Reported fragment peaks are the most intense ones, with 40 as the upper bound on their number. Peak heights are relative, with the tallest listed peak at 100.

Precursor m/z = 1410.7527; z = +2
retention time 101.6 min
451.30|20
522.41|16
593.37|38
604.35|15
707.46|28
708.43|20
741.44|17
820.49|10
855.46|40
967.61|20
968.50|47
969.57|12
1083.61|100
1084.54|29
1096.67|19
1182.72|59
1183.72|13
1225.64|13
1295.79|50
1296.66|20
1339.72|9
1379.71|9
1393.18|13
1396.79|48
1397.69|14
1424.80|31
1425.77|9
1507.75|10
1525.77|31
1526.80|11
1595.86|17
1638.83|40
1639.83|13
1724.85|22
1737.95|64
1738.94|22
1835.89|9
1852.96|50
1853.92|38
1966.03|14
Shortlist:
- [TMTpro]-LGEHNIDVLEGNEQ[Deamidated]FINAAK[TMTpro] (fairly high, 85%)
- [TMTpro]-LGEHNIDVLEGNEQFIN[Deamidated]AAK[TMTpro] (very low, 10%)
Mods: a TMTpro tag on the N-terminus, deamidation on Q14 and a TMTpro tag on K20; Formula: C112[13C]14H200N28[15N]4O40; Calculated mass: 2819.4951 Da; Taxon: Sus scrofa; Order not fixed by the main ion series: L1-E3
Marked peaks (top candidate):
- 451.30: y(1)
- 522.41: y(2)
- 593.37: y(3)
- 707.46: y(4)
- 820.49: y(5)
- 967.61: y(6)
- 1096.67: y(7)
- 1225.64: y(8)
- 1339.72: y(9)
- 1396.79: y(10)
- 1525.77: y(11)
- 1638.83: y(12)
- 1737.95: y(13)
- 1852.96: y(14)
- 1966.03: y(15)
- 604.35: b(3)
- 741.44: b(4)
- 855.46: b(5)
- 968.50: b(6)
- 1083.61: b(7)
- 1182.72: b(8)
- 1295.79: b(9)
- 1424.80: b(10)
- 1595.86: b(12)
- 1724.85: b(13)
- 1379.71: y(10)-NH3
- 1507.75: y(11)-H2O
- 1835.89: b(14)-H2O
- 969.57: b(6) 13C
- 1084.54: b(7) 13C
- 1183.72: b(8) 13C
- 1296.66: b(9) 13C
- 1397.69: y(10) 13C
- 1425.77: b(10) 13C
- 1526.80: y(11) 13C
- 1639.83: y(12) 13C
- 1738.94: y(13) 13C

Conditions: Species: Homo sapiens. The digestion used trypsin. Method used for fragmentation: CID. MS2 resolution: low (0.5 m/z tolerance).